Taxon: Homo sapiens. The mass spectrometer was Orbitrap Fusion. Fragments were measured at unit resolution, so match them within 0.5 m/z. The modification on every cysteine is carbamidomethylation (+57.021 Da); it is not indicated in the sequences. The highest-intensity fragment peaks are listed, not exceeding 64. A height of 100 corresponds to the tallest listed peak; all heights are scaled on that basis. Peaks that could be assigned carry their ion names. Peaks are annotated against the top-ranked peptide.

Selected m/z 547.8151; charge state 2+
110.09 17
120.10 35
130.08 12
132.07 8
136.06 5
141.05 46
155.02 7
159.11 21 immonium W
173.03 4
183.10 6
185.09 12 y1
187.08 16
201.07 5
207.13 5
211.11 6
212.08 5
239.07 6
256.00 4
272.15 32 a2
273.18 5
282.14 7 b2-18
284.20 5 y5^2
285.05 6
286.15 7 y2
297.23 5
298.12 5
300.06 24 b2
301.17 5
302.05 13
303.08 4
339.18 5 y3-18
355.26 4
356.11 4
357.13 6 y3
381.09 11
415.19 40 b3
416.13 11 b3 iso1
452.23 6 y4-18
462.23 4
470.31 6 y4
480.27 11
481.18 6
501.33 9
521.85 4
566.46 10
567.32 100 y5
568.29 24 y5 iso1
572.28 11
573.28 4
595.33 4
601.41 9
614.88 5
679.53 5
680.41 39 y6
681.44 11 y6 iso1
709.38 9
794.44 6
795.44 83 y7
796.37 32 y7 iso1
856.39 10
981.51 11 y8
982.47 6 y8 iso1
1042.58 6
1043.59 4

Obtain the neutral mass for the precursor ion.
Neutral mass: 1093.616 Da; formula: (m/z − 1.00728) × 2.

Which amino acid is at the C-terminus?
It is arginine (R).

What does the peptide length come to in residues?
It has 9 residues.

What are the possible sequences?
LWDIPLATR[Label:13C(6)15N(4)]
Estimated probability: 99%

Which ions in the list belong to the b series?
b2 and b3.

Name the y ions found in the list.
y1, y2, y3, y4, y5, y6, y7 and y8.

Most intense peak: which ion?
m/z: 567.32 | Ion: y5 | Description: the last 5 residues (PLATR), charge 1+